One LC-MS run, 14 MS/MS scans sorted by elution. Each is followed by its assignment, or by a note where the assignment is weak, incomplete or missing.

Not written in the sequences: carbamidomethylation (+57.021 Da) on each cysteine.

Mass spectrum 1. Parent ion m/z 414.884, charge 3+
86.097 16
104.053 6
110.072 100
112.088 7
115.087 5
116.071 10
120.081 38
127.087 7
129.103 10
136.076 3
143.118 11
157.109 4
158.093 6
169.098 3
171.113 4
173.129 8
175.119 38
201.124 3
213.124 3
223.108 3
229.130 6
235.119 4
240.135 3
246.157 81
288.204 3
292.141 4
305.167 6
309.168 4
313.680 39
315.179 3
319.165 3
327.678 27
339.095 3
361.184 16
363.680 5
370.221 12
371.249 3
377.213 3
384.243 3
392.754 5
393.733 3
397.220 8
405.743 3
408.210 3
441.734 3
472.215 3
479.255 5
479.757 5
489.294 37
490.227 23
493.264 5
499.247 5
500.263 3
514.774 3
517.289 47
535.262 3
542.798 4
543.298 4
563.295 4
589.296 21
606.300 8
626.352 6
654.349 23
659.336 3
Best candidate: RVNFHVEN[Deamidated]AR
Assignment confidence: almost certain, 99%
Matched peaks:
m/z 175.12: y1
m/z 246.16: y2
m/z 361.18: y3
m/z 490.23: y4
m/z 589.30: y5
m/z 363.68: y6^2
m/z 370.22: b3
m/z 517.29: b4
m/z 654.35: b5
m/z 327.68: b5^2
m/z 377.21: b6^2
m/z 441.73: b7^2
m/z 499.25: b8^2
m/z 157.11: y1-H2O
m/z 158.09: y1-NH3
m/z 229.13: y2-NH3
m/z 472.22: y4-H2O
m/z 535.26: y9-NH3^2
m/z 500.26: b4-NH3
m/z 319.17: b5-NH3^2
m/z 489.29: a4
m/z 626.35: a5
m/z 110.07: imm H
m/z 112.09: imm R-NH3
m/z 120.08: imm F

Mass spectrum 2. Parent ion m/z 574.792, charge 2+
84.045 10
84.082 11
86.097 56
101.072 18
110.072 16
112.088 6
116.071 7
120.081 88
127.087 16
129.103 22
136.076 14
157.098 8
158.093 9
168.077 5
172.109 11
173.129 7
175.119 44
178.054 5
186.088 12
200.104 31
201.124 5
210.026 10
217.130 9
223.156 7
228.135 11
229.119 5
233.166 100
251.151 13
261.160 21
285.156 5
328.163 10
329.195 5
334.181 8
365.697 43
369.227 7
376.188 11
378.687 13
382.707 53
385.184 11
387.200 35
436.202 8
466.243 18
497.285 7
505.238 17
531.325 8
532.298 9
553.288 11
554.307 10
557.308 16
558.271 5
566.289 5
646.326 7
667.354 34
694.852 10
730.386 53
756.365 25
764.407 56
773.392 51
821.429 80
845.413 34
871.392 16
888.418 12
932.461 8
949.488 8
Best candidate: FIDPK[Carbamyl]NSER
Assignment confidence: highly likely, 90%
Matched peaks:
m/z 175.12: y1
m/z 505.24: y4
m/z 773.39: y6
m/z 387.20: y6^2
m/z 888.42: y7
m/z 261.16: b2
m/z 376.19: b3
m/z 845.41: b7
m/z 158.09: y1-NH3
m/z 756.37: y6-NH3
m/z 378.69: y6-NH3^2
m/z 871.39: y7-NH3
m/z 436.20: y7-NH3^2
m/z 233.17: a2
m/z 201.12: ID-CO internal
m/z 229.12: ID internal
m/z 84.05: imm E-H2O
m/z 86.10: imm L/I
m/z 112.09: imm R-NH3
m/z 120.08: imm F

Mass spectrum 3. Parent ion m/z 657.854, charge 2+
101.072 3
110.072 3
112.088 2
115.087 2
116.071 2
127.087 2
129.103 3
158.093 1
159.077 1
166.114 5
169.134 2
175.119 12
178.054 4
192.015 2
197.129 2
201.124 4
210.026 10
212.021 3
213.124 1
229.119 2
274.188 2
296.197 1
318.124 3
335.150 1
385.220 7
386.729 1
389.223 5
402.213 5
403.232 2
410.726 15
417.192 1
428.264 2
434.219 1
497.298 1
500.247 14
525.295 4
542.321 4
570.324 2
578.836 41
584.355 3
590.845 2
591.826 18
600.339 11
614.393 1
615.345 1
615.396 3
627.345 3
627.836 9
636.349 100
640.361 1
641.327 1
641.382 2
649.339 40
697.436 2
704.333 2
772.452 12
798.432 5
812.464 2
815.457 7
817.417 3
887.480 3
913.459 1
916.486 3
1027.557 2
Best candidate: DLRDPK[Carbamyl]IVCR
Assignment confidence: highly likely, 90%
Matched peaks:
m/z 175.12: y1
m/z 335.15: y2
m/z 434.22: y3
m/z 815.46: y6
m/z 600.34: y9^2
m/z 229.12: b2
m/z 385.22: b3
m/z 500.25: b4
m/z 158.09: y1-NH3
m/z 318.12: y2-NH3
m/z 417.19: y3-NH3
m/z 798.43: y6-NH3
m/z 913.46: y7-NH3
m/z 591.83: y9-NH3^2
m/z 201.12: a2
m/z 649.34: precursor-NH3^2
m/z 112.09: imm R-NH3

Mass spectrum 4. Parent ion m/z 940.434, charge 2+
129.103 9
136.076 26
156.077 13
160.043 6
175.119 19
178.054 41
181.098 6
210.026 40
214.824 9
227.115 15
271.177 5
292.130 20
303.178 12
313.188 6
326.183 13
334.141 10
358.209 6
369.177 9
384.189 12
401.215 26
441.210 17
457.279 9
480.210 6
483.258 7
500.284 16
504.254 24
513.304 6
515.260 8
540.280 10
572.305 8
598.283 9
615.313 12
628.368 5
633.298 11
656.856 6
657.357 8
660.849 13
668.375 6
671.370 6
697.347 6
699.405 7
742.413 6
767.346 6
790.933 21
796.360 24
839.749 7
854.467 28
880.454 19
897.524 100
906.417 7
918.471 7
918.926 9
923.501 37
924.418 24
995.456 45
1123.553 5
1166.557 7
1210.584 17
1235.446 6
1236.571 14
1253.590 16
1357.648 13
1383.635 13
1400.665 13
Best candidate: TSYQFSK[Carbamyl]AQYEGGSQR
Assignment confidence: highly likely, 90%
Matched peaks:
m/z 175.12: y1
m/z 303.18: y2
m/z 504.25: y5
m/z 633.30: y6
m/z 796.36: y7
m/z 924.42: y8
m/z 995.46: y9
m/z 1166.56: y10
m/z 1253.59: y11
m/z 1400.67: y12
m/z 480.21: b4
m/z 906.42: y8-H2O
m/z 1236.57: y11-NH3
m/z 1383.64: y12-NH3
m/z 334.14: b3-H2O
m/z 136.08: imm Y

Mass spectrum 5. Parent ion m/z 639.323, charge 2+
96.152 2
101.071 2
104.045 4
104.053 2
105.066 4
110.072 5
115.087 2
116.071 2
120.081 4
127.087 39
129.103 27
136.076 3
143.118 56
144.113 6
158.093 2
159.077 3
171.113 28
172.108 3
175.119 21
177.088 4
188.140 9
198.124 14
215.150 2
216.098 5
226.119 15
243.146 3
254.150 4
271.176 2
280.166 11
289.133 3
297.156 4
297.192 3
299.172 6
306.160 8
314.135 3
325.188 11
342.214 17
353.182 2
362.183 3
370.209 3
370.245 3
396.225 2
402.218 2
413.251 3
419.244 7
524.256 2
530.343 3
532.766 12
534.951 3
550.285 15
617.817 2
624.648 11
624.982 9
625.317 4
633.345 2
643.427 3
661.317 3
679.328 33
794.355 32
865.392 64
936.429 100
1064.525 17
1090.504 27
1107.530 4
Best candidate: AVK[Carbamyl]AADEMLMR
Assignment confidence: more likely than not, 80%
Other contenders: [Carbamyl]-AVKAADEMLMR (less likely, 10%)
Matched peaks for the leading candidate:
m/z 175.12: y1
m/z 306.16: y2
m/z 419.24: y3
m/z 550.29: y4
m/z 679.33: y5
m/z 794.36: y6
m/z 865.39: y7
m/z 936.43: y8
m/z 1107.53: y9
m/z 171.11: b2
m/z 342.21: b3
m/z 413.25: b4
m/z 158.09: y1-NH3
m/z 289.13: y2-NH3
m/z 402.22: y3-NH3
m/z 661.32: y5-H2O
m/z 1090.50: y9-NH3
m/z 325.19: b3-NH3
m/z 396.23: b4-NH3
m/z 143.12: a2
m/z 215.15: K[Carbamyl]A-CO internal
m/z 243.15: K[Carbamyl]A internal
m/z 271.18: VK[Carbamyl] internal
m/z 104.05: imm M

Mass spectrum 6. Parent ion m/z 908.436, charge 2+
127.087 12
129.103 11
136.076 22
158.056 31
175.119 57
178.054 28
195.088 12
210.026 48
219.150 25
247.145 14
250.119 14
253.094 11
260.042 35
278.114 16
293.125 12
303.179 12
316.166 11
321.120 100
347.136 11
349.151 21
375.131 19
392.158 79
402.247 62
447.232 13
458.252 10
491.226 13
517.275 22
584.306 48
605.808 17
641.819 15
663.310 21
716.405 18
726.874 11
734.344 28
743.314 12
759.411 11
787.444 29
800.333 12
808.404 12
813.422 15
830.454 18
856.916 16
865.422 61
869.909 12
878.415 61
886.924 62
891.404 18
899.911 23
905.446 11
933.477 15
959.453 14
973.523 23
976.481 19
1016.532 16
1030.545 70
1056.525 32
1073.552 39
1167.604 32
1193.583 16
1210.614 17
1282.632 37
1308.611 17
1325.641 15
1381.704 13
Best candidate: FVSYDEVAK[Carbamyl]ASESQGR
Assignment confidence: about even, 40%
Matched peaks:
m/z 175.12: y1
m/z 447.23: y4
m/z 663.31: y6
m/z 734.34: y7
m/z 905.45: y8
m/z 976.48: y9
m/z 247.15: b2
m/z 959.45: y9-NH3
m/z 316.17: b3-H2O
m/z 219.15: a2
m/z 899.91: precursor-NH3^2
m/z 136.08: imm Y

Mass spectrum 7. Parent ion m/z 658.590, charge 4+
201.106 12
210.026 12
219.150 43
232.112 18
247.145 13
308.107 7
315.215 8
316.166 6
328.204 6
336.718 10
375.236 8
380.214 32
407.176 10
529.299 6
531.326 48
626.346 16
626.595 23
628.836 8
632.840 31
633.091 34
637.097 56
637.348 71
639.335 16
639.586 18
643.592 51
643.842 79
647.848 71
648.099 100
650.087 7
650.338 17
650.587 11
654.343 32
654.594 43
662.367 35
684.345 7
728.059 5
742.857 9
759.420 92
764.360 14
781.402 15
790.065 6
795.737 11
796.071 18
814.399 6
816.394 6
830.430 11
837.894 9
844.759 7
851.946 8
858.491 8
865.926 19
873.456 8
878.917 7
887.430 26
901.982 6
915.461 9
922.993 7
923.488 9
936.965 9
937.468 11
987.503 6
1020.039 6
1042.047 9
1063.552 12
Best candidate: VFCVSGHVK[Carbamyl]RPGNYEVPMGVTVR
Assignment confidence: more likely than not, 80%
Matched peaks:
m/z 375.24: y3
m/z 531.33: y5
m/z 662.37: y6
m/z 759.42: y7
m/z 380.21: y7^2
m/z 858.49: y8
m/z 873.46: y15^2
m/z 922.99: y16^2
m/z 1020.04: y18^2
m/z 1063.55: y19^2
m/z 795.74: y21^3
m/z 844.76: y22^3
m/z 247.15: b2
m/z 407.18: b3
m/z 887.43: b15^2
m/z 936.97: b16^2
m/z 814.40: b14-NH3^2
m/z 878.92: b15-NH3^2
m/z 219.15: a2
m/z 796.07: y21^3 M+1
m/z 923.49: y16^2 M+1
m/z 937.47: b16^2 M+1

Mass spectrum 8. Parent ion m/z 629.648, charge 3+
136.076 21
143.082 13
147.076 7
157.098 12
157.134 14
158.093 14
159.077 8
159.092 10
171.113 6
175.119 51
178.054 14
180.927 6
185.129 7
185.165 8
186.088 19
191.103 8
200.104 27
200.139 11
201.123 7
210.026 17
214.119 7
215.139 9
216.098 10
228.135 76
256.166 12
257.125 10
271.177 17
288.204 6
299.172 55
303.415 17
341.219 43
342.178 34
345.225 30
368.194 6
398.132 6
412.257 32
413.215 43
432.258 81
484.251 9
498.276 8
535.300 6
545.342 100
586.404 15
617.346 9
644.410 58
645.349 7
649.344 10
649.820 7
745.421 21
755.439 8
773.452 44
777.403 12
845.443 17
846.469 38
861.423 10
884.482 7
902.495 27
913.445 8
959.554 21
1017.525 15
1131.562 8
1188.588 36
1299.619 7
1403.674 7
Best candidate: [Carbamyl]-AINAASQGNDEEVLSGLR
Assignment confidence: highly likely, 85%
Matched peaks:
m/z 175.12: y1
m/z 288.20: y2
m/z 345.23: y3
m/z 432.26: y4
m/z 545.34: y5
m/z 644.41: y6
m/z 773.45: y7
m/z 902.50: y8
m/z 1017.53: y9
m/z 1131.56: y10
m/z 1188.59: y11
m/z 1403.67: y13
m/z 228.14: b2
m/z 342.18: b3
m/z 413.22: b4
m/z 484.25: b5
m/z 158.09: y1-NH3
m/z 271.18: y2-NH3
m/z 755.44: y7-H2O
m/z 884.48: y8-H2O
m/z 1299.62: y12-NH3
m/z 649.82: y12-H2O^2
m/z 200.14: a2
m/z 143.08: AA internal
m/z 159.08: AS internal
m/z 171.11: GL internal
m/z 186.09: NA internal
m/z 201.12: LS internal
m/z 216.10: SQ internal
m/z 257.13: NAA internal
m/z 299.17: INA internal

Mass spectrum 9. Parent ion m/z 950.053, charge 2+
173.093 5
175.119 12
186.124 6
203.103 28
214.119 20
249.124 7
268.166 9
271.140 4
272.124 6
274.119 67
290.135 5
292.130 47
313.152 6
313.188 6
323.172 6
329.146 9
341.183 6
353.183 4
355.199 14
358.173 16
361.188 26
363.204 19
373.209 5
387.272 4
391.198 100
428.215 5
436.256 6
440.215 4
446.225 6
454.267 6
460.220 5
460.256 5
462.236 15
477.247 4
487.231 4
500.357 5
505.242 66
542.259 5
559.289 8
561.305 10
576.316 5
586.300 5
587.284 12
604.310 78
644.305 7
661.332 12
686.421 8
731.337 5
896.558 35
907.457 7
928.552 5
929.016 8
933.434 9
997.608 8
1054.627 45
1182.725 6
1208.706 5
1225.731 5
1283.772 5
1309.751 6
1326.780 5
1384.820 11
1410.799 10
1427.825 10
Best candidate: ATISVTTK[Carbamyl]GTPIGEIVLR
Assignment confidence: highly likely, 90%
Matched peaks:
m/z 175.12: y1
m/z 387.27: y3
m/z 500.36: y4
m/z 686.42: y6
m/z 896.56: y8
m/z 997.61: y9
m/z 1054.63: y10
m/z 1225.73: y11
m/z 1326.78: y12
m/z 1427.83: y13
m/z 173.09: b2
m/z 373.21: b4
m/z 1208.71: y11-NH3
m/z 1309.75: y12-NH3
m/z 1410.80: y13-NH3
m/z 268.17: b3-H2O
m/z 355.20: b4-H2O
m/z 454.27: b5-H2O

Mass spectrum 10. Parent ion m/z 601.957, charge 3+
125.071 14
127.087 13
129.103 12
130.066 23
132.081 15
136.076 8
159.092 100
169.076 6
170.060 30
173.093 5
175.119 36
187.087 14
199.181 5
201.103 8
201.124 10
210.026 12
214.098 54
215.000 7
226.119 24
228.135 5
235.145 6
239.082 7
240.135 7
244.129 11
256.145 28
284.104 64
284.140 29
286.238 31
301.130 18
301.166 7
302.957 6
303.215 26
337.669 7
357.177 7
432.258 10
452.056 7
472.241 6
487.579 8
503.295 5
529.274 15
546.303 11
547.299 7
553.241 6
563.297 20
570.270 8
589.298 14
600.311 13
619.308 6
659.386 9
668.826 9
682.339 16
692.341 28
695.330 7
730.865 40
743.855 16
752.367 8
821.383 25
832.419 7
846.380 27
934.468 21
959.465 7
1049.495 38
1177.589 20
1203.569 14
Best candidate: unassigned

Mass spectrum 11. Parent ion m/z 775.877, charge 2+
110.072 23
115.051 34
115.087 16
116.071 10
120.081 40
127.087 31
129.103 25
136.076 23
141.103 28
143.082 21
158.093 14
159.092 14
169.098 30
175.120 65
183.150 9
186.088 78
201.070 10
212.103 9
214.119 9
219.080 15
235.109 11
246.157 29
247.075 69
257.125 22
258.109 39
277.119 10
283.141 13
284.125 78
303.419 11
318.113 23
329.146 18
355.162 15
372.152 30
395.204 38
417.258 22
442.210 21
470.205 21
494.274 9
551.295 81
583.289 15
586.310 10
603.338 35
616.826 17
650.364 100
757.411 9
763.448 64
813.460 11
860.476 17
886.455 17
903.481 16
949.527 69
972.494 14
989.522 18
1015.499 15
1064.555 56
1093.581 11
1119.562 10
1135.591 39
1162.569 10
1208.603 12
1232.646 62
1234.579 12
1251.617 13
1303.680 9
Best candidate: MDAPADWIVGVGYR as its M+1 isotope
Assignment confidence: highly likely, 90%
Matched peaks:
m/z 175.12: y1
m/z 395.20: y3
m/z 494.27: y4
m/z 551.30: y5
m/z 650.36: y6
m/z 763.45: y7
m/z 949.53: y8
m/z 1064.56: y9
m/z 1135.59: y10
m/z 1232.65: y11
m/z 616.83: y11^2
m/z 1303.68: y12
m/z 247.08: b2
m/z 318.11: b3
m/z 158.09: y1-NH3
m/z 219.08: a2
m/z 141.10: AP-CO internal
m/z 169.10: AP internal
m/z 214.12: GVG internal
m/z 284.13: DAP internal
m/z 355.16: DAPA internal
m/z 470.21: PADW internal
m/z 583.29: PADWI internal
m/z 136.08: imm Y
m/z 159.09: imm W

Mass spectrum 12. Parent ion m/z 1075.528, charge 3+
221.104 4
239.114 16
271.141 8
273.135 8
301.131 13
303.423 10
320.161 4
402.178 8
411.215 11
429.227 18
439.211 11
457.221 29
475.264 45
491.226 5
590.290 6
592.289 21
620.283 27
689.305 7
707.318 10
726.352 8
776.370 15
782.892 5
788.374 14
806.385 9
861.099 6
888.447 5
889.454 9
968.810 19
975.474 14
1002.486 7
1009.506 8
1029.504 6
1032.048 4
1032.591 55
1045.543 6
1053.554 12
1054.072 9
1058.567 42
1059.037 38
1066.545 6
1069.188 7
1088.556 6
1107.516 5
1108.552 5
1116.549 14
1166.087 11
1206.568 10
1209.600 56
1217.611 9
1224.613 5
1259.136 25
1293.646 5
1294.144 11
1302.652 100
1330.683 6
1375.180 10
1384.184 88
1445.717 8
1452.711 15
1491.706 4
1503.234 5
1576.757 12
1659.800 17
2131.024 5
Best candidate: AFTHYSVSVDSTRIPAGVEMWIWDATQR as its M+1 isotope
Assignment confidence: almost certain, 99%
Matched peaks:
m/z 475.26: y4
m/z 590.29: y5
m/z 776.37: y6
m/z 889.45: y7
m/z 1206.57: y9
m/z 1491.71: y12
m/z 1659.80: y14
m/z 1059.04: y18^2
m/z 1116.55: y19^2
m/z 1166.09: y20^2
m/z 1209.60: y21^2
m/z 1259.14: y22^2
m/z 1302.65: y23^2
m/z 1384.18: y24^2
m/z 1452.71: y25^2
m/z 968.81: y25^3
m/z 1503.23: y26^2
m/z 1576.76: y27^2
m/z 320.16: b3
m/z 457.22: b4
m/z 620.28: b5
m/z 707.32: b6
m/z 806.39: b7
m/z 1107.52: b10
m/z 726.35: b13^2
m/z 782.89: b14^2
m/z 1009.51: b19^2
m/z 1224.61: b22^2
m/z 1293.65: y23-H2O^2
m/z 1294.14: y23-NH3^2
m/z 439.21: b4-H2O
m/z 689.31: b6-H2O
m/z 788.37: b7-H2O
m/z 2131.02: b20-H2O
m/z 429.23: a4
m/z 592.29: a5
m/z 1069.19: precursor-H2O^3
m/z 221.10: TH-H2O internal
m/z 239.11: TH internal
m/z 273.14: HY-CO internal
m/z 301.13: HY internal
m/z 402.18: THY internal

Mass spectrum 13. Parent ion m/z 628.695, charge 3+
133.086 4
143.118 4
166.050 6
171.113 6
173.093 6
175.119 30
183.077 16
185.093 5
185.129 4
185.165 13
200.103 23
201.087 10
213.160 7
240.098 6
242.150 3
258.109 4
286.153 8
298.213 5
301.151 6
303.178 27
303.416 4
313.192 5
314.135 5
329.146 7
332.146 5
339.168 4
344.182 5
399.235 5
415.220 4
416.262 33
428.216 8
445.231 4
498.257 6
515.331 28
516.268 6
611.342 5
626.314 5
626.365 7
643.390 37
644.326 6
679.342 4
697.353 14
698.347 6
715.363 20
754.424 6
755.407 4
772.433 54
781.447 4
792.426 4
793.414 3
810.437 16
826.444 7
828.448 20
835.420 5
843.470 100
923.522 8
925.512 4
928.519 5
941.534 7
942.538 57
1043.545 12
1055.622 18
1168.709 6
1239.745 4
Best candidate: AQTTELALLVAEQVLQR as its M+1 isotope
Assignment confidence: almost certain, 99%
Matched peaks:
m/z 175.12: y1
m/z 303.18: y2
m/z 416.26: y3
m/z 515.33: y4
m/z 643.39: y5
m/z 772.43: y6
m/z 843.47: y7
m/z 942.54: y8
m/z 1055.62: y9
m/z 1168.71: y10
m/z 1239.75: y11
m/z 200.10: b2
m/z 301.15: b3
m/z 644.33: b6
m/z 715.36: b7
m/z 828.45: b8
m/z 941.53: b9
m/z 286.15: y2-NH3
m/z 399.24: y3-NH3
m/z 626.37: y5-NH3
m/z 754.42: y6-H2O
m/z 755.41: y6-NH3
m/z 826.44: y7-NH3
m/z 925.51: y8-NH3
m/z 183.08: b2-NH3
m/z 626.31: b6-H2O
m/z 697.35: b7-H2O
m/z 810.44: b8-H2O
m/z 923.52: b9-H2O
m/z 143.12: VA-CO internal
m/z 171.11: VA internal
m/z 173.09: AE-CO internal
m/z 185.13: LA internal
m/z 185.17: LV-CO internal
m/z 201.09: AE internal
m/z 213.16: LV internal
m/z 240.10: EQ-H2O internal
m/z 242.15: LQ internal
m/z 258.11: EQ internal
m/z 298.21: LAL internal
m/z 314.14: TTE-H2O internal
m/z 329.15: AEQ internal
m/z 332.15: TTE internal
m/z 344.18: TEL internal
m/z 415.22: TELA internal
m/z 428.22: VAEQ internal
m/z 445.23: TTEL internal

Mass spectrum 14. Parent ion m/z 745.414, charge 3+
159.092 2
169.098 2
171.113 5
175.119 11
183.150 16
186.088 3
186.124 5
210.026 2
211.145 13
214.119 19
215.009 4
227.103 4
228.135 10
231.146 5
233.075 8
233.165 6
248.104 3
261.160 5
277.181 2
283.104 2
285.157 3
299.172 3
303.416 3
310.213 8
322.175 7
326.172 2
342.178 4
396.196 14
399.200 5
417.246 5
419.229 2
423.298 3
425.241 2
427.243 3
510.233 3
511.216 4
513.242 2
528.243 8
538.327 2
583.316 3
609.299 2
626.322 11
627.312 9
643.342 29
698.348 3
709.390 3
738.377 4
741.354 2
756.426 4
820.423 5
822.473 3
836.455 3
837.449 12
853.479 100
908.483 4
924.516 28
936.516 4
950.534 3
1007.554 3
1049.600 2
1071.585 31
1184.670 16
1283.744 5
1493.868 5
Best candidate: [Carbamyl]-AVQGNLDPLVLFAPLPEIER
Assignment confidence: highly likely, 85%
Matched peaks:
m/z 175.12: y1
m/z 417.25: y3
m/z 643.34: y5
m/z 322.18: y5^2
m/z 756.43: y6
m/z 853.48: y7
m/z 427.24: y7^2
m/z 924.52: y8
m/z 1071.59: y9
m/z 1184.67: y10
m/z 1283.74: y11
m/z 1493.87: y13
m/z 214.12: b2
m/z 342.18: b3
m/z 399.20: b4
m/z 513.24: b5
m/z 626.32: b6
m/z 741.35: b7
m/z 836.46: y7-NH3
m/z 609.30: b6-NH3
m/z 186.12: a2
m/z 169.10: AP internal
m/z 183.15: PL-CO internal
m/z 186.09: QG internal
m/z 211.15: PL internal
m/z 227.10: PE internal
m/z 228.14: VQ internal
m/z 233.17: LF-CO internal
m/z 261.16: LF internal
m/z 285.16: VQG internal
m/z 310.21: PLV internal
m/z 326.17: LDP internal
m/z 423.30: PLVL internal
m/z 425.24: DPLV internal

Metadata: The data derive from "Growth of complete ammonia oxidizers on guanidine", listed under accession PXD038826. This one is from Candidatus Nitrospira inopinata. Protease for the digest: trypsin. Spectra were acquired by HCD fragmentation; the instrument was Q Exactive HF.